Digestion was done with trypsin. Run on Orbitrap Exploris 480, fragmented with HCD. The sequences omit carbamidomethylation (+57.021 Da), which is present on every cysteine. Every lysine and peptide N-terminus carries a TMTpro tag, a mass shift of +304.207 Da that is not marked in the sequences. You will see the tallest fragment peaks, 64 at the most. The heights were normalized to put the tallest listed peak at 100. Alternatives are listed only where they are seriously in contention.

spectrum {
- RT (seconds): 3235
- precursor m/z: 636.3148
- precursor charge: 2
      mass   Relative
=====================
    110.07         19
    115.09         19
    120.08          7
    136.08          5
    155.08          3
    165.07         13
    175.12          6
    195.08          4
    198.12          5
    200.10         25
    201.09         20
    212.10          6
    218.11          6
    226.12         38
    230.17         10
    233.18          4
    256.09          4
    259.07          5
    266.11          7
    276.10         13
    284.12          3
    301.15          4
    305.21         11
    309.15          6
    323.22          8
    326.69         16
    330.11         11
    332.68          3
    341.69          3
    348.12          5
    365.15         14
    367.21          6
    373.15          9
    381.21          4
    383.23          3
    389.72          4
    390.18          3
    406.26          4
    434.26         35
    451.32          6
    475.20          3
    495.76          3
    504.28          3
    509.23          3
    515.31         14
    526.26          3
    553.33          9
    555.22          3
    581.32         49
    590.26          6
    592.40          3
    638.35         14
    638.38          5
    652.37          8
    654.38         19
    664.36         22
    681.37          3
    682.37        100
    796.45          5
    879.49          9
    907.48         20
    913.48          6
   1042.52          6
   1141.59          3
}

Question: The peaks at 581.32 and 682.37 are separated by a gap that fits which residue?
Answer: It works out to 101.05, which fits threonine (T) (residue mass 101.05).

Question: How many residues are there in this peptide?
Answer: Residue count: 8.

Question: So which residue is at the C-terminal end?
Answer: A (alanine).

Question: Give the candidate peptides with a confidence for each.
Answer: EFTPQM[Oxidation]QA (very strong, 98%)

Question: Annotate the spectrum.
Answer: F immonium (120.08), internal PQ-CO (198.12), y2-H2O (200.10), y2-NH3 (201.09), y2 (218.11), internal PQ (226.12), internal QM[Oxidation] (276.10), y3-CH4SO (301.15), tag ion (305.21), y3-NH3 (348.12), y3 (365.15), internal PQM[Oxidation] (373.15), a1 (406.26), b1 (434.26), y4-H2O (475.20), y5-CH4SO (526.26), a2 (553.33), b2 (581.32), y5 (590.26), a3 (654.38), b3-H2O (664.36), b3 (682.37), a5 (879.49), b5 (907.48)

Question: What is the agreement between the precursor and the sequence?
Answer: Theoretical m/z = 636.3167, thus error = -3.0 ppm.

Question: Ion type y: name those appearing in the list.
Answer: y2, y3 and y5.

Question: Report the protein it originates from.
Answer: Hemoglobin subunit delta (HBD, P02042), residues 122 to 129.

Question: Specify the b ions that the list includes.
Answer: b1, b2, b3 and b5.